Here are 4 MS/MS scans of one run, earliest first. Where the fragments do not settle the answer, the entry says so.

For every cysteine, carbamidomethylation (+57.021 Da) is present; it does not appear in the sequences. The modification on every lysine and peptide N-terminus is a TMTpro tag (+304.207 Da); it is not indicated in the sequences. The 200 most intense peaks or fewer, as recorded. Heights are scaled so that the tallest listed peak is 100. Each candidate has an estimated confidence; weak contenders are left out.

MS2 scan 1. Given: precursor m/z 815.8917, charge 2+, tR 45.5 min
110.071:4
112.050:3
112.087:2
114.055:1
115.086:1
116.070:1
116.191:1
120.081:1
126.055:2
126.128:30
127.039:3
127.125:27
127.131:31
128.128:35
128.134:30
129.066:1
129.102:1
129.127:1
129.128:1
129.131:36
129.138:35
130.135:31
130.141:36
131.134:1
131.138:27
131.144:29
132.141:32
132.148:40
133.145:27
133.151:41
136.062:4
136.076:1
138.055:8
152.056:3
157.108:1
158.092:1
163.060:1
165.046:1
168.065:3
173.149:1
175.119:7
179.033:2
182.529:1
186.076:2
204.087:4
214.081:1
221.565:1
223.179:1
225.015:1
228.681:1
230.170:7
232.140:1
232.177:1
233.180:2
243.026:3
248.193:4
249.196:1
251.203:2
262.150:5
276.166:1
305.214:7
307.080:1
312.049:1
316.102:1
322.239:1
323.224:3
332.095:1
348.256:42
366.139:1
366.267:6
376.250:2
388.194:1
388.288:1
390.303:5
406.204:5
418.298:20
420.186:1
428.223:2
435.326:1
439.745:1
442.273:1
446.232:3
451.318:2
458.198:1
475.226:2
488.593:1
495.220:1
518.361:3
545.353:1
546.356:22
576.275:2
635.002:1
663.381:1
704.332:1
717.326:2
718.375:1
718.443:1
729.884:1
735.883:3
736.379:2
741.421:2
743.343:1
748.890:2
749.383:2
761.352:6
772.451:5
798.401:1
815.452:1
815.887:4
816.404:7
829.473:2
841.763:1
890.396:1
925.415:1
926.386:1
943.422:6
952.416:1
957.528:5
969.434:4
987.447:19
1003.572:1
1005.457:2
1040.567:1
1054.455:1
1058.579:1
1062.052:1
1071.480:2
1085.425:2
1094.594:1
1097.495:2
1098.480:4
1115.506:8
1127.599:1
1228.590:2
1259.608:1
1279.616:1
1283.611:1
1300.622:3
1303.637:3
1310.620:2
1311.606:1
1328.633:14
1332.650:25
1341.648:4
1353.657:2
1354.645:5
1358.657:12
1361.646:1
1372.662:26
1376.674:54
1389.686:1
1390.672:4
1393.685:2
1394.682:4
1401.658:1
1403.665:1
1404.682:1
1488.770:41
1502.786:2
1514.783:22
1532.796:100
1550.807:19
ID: LQPEGQTS(+79.97)GSSR (90%); or LQPEGQTSGS(+79.97)SR (10%)
These differ only in where the modification sits.
Backbone bonds with an ion: 9 of 11
Labelled peaks, taking the likeliest candidate:
- 112.09: immonium R-NH3
- 126.13: reporter
- 127.13: reporter
- 127.13: reporter
- 128.13: reporter
- 128.13: reporter
- 129.13: reporter
- 129.13: reporter
- 129.13: reporter
- 129.14: reporter
- 130.14: reporter
- 130.14: reporter
- 131.13: reporter
- 131.14: reporter
- 131.14: reporter
- 132.14: reporter
- 132.15: reporter
- 133.15: reporter
- 133.15: reporter
- 157.11: y1-H2O
- 158.09: y1-NH3
- 175.12: y1
- 262.15: y2
- 305.21: tag ion
- 388.19: y4-H2O
- 390.30: a1
- 406.20: y4
- 418.30: b1
- 475.23: y5-H3PO4
- 518.36: a2
- 546.36: b2
- 576.28: y6-H3PO4
- 704.33: y7-H3PO4
- 761.35: y8-H3PO4
- 772.45: b4
- 815.89: parent 2+
- 829.47: b5
- 890.40: y9-H3PO4
- 957.53: b6
- 987.45: y10-H3PO4
- 1040.57: b7-H2O
- 1058.58: b7
- 1085.43: y10
- 1115.51: y11-H3PO4
- 1127.60: b8-H3PO4

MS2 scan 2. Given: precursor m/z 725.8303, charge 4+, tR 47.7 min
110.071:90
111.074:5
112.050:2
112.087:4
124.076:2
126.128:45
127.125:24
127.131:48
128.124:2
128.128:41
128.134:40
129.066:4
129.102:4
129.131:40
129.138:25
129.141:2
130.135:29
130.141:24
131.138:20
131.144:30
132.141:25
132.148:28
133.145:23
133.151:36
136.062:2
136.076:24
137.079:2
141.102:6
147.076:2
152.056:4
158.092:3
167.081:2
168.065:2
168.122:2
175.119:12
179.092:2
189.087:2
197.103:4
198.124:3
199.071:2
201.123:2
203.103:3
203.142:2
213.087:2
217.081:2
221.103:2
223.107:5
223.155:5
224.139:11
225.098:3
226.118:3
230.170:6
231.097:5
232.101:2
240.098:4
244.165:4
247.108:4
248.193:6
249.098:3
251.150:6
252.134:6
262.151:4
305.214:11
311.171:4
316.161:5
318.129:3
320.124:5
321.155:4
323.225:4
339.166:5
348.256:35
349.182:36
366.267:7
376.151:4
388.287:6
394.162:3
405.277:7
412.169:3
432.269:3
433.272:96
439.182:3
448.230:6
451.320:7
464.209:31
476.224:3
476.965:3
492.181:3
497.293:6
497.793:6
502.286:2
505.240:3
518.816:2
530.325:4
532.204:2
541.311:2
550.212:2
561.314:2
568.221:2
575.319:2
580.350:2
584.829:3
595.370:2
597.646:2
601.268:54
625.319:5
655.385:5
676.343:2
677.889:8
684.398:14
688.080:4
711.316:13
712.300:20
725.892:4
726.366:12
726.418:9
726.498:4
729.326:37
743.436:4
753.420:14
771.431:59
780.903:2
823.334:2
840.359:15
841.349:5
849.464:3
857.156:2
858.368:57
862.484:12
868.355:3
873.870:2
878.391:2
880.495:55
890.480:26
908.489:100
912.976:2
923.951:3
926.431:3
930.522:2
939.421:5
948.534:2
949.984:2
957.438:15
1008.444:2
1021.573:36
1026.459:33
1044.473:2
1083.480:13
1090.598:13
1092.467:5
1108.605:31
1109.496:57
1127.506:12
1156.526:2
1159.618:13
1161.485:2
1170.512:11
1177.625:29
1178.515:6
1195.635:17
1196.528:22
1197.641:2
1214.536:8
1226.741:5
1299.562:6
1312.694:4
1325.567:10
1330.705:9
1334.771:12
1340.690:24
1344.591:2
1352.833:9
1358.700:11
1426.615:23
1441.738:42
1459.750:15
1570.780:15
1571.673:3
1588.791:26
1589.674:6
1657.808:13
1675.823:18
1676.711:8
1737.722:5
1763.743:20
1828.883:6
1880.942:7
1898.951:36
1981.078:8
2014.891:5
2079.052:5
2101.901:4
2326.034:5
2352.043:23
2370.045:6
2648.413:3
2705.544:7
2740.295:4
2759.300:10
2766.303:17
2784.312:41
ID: QPPGSHLSSYTESTS(+79.97)VEQHDSSR (98%)
Backbone bonds with an ion: 20 of 22
Labelled peaks:
- 110.07: immonium H
- 111.07: immonium H isotope
- 112.09: immonium R-NH3
- 126.13: reporter
- 127.13: reporter
- 127.13: reporter
- 128.12: reporter
- 128.13: reporter
- 128.13: reporter
- 129.13: reporter
- 129.14: reporter
- 129.14: reporter
- 130.14: reporter
- 130.14: reporter
- 131.14: reporter
- 131.14: reporter
- 132.14: reporter
- 132.15: reporter
- 133.15: reporter
- 133.15: reporter
- 136.08: immonium Y
- 137.08: immonium Y isotope
- 158.09: y1-NH3
- 175.12: y1
- 189.09: int. ST
- 197.10: int. SH-CO
- 199.07: int. ES-H2O
- 201.12: int. LS
- 203.10: int. TE-CO
- 213.09: int. TE-H2O
- 217.08: int. ES
- 223.16: int. HL-CO
- 225.10: int. SH
- 231.10: int. TE
- 232.10: int. TE isotope
- 251.15: int. HL
- 252.13: int. PPG
- 262.15: y2
- 305.21: tag ion
- 318.13: int. TES
- 339.17: int. PPGS
- 349.18: y3
- 376.15: int. YTE-H2O
- 394.16: int. YTE
- 405.28: a1
- 433.27: b1
- 439.18: int. SSYT
- 464.21: y4
- 476.22: int. PPGSH
- 502.29: b7-H2O 2+
- 530.33: b2
- 601.27: y5
- 684.40: b4
- 711.32: y6-H2O
- 712.30: y6-NH3
- 729.33: y6
- 743.44: a5
- 753.42: b5-H2O
- 771.43: b5
- 840.36: y7-H2O
- 841.35: y7-NH3
- 858.37: y7
- 880.50: a6
- 890.48: b6-H2O
- 908.49: b6
- 939.42: y8-H2O
- 957.44: y8
- 1021.57: b7
- 1026.46: y9-H3PO4
- 1090.60: b8-H2O
- 1108.61: b8
- 1127.51: y10-H3PO4
- 1177.63: b9-H2O
- 1195.64: b9
- 1214.54: y11-H3PO4
- 1330.71: a10
- 1340.69: b10-H2O
- 1358.70: b10
- 1441.74: b11-H2O
- 1459.75: b11
- 1570.78: b12-H2O
- 1588.79: b12
- 1657.81: b13-H2O
- 1675.82: b13
- 2370.05: y22-H3PO4

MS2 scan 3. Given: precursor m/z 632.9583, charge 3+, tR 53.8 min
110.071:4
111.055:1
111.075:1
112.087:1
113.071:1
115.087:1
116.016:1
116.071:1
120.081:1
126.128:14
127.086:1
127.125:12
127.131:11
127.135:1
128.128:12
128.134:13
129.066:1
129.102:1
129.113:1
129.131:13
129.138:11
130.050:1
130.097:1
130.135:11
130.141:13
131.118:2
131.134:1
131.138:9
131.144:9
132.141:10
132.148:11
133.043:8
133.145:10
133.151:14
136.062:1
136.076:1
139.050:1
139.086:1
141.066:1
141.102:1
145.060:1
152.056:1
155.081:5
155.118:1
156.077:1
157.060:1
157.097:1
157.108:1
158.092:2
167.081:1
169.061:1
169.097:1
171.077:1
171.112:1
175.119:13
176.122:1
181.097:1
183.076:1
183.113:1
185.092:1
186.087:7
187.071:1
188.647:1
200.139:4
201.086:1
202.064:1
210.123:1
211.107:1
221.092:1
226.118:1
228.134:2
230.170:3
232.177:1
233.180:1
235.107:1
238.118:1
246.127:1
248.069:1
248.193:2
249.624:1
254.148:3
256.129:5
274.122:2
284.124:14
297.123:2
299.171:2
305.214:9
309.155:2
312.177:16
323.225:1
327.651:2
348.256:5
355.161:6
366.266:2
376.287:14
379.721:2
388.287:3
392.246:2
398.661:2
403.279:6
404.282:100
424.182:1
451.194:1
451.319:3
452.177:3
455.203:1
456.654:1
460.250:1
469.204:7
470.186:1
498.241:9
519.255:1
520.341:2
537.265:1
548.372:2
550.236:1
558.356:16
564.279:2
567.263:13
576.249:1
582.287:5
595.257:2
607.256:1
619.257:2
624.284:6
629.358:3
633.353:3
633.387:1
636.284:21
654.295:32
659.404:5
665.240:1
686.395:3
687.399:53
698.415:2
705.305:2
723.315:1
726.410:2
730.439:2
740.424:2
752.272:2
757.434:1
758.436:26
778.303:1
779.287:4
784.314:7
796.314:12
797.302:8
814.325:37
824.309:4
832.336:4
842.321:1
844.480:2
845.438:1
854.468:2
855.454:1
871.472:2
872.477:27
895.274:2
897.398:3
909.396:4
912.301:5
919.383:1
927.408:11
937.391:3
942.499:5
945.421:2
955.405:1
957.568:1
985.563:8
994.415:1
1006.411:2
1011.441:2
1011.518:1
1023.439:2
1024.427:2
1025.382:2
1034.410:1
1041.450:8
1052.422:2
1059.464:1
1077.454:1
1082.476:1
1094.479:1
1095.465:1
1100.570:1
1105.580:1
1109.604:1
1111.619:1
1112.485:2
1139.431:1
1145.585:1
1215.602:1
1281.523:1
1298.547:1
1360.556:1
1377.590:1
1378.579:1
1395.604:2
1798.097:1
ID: VPGEANLCSS(+79.97)GEHR (98%)
Backbone bonds with an ion: 11 of 13
Labelled peaks:
- 110.07: immonium H
- 111.08: immonium H isotope
- 112.09: immonium R-NH3
- 126.13: reporter
- 127.09: int. PG-CO
- 127.13: reporter
- 127.13: reporter
- 127.14: reporter
- 128.13: reporter
- 128.13: reporter
- 129.11: immonium R
- 129.13: reporter
- 129.14: reporter
- 130.14: reporter
- 130.14: reporter
- 131.13: reporter
- 131.14: reporter
- 131.14: reporter
- 132.14: reporter
- 132.15: reporter
- 133.04: immonium C(cam)
- 133.15: reporter
- 133.15: reporter
- 155.08: int. PG
- 157.11: y1-H2O
- 158.09: y1-NH3
- 169.06: int. GE-H2O
- 175.12: y1
- 176.12: y1 isotope
- 183.08: int. EA-H2O
- 186.09: int. AN
- 187.07: int. GE
- 200.14: int. NL-CO
- 201.09: int. EA
- 228.13: int. NL
- 246.13: int. LC-CO
- 248.07: int. CS
- 249.62: y4 2+
- 274.12: int. LC
- 284.12: int. PGE
- 299.17: int. ANL
- 305.21: tag ion
- 312.18: y2
- 327.65: y6-H3PO4 2+
- 355.16: int. PGEA
- 376.29: a1
- 404.28: b1
- 456.65: y7 2+
- 469.20: int. PGEAN
- 498.24: y4
- 558.36: b3
- 567.26: y5-H3PO4
- 582.29: int. PGEANL
- 654.30: y6-H3PO4
- 659.40: a4
- 665.24: y5
- 687.40: b4
- 730.44: a5
- 740.42: b5-H2O
- 752.27: y6
- 758.44: b5
- 814.33: y7-H3PO4
- 844.48: a6
- 854.47: b6-H2O
- 855.45: b6-NH3
- 872.48: b6
- 895.27: y7-NH3
- 912.30: y7
- 927.41: y8-H3PO4
- 957.57: a7
- 985.56: b7
- 1025.38: y8
- 1041.45: y9-H3PO4
- 1112.49: y10-H3PO4
- 1139.43: y9
- 1145.59: b8
- 1215.60: b9-NH3
- 1298.55: y12-H3PO4
- 1395.60: y13-H3PO4

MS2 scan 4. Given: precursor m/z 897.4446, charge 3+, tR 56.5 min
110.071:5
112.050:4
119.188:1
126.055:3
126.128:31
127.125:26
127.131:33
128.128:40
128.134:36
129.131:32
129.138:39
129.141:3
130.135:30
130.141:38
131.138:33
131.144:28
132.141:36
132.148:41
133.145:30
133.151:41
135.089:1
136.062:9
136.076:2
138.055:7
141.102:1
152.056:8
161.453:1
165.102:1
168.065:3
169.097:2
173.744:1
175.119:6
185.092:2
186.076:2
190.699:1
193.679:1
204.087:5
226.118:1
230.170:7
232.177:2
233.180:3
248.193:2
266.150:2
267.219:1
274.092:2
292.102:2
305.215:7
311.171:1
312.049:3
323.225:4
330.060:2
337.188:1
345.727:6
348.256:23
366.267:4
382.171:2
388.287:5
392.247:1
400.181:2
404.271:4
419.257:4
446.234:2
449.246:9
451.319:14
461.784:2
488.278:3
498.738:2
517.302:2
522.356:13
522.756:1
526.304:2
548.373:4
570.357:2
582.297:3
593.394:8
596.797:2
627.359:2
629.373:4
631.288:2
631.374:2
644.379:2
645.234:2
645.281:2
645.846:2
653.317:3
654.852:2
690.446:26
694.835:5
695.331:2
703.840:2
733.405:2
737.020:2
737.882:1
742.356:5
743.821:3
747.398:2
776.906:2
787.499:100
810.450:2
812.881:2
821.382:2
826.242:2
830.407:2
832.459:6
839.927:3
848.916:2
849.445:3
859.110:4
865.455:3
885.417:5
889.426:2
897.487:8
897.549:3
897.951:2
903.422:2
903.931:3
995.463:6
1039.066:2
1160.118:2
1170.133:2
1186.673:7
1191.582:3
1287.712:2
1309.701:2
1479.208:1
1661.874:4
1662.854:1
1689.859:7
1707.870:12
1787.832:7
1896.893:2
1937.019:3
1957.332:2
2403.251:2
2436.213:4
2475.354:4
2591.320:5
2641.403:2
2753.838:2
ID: NS(+79.97)RPSS(+79.97)PVNTPSSQPPAAK (80%); or NS(+79.97)RPS(+79.97)SPVNTPSSQPPAAK (15%)
These differ only in where the modification sits.
Labelled peaks, taking the likeliest candidate:
- 126.13: reporter
- 127.13: reporter
- 127.13: reporter
- 128.13: reporter
- 128.13: reporter
- 129.13: reporter
- 129.14: reporter
- 129.14: reporter
- 130.14: reporter
- 130.14: reporter
- 131.14: reporter
- 131.14: reporter
- 132.14: reporter
- 132.15: reporter
- 133.15: reporter
- 133.15: reporter
- 141.10: int. PA-CO
- 169.10: int. PA
- 185.09: int. PS
- 226.12: int. QP
- 266.15: int. PPA
- 305.22: tag ion
- 311.17: int. PVN
- 337.19: int. PPAA
- 345.73: y4 2+
- 400.18: int. NTPS
- 419.26: b1
- 451.32: y1
- 488.28: b2-H3PO4
- 522.36: y2
- 593.39: y3
- 644.38: b3-H3PO4
- 645.28: b8 2+
- 653.32: b9-H3PO4 2+
- 690.45: y4
- 703.84: b10-H3PO4 2+
- 742.36: b3
- 743.82: b10-H2O 2+
- 787.50: y5
- 903.42: b14-H3PO4 2+
- 903.93: b14-H3PO4 2+ isotope
- 995.46: b6-H3PO4
- 1186.67: y9
- 1191.58: b8-H3PO4
- 1287.71: y10

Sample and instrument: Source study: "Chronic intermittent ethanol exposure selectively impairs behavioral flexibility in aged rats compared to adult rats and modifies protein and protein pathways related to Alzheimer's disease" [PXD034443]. Sample from Rattus norvegicus. Sample details: material: hippocampus; time: aged (70 weeks old at start); extract: phosphopeptide enrichment; tmt mix: ethanol gavage and water gavage rats; fraction: 5. Proteins were subjected to digestion with trypsin. Note that the instrument was Q Exactive HF.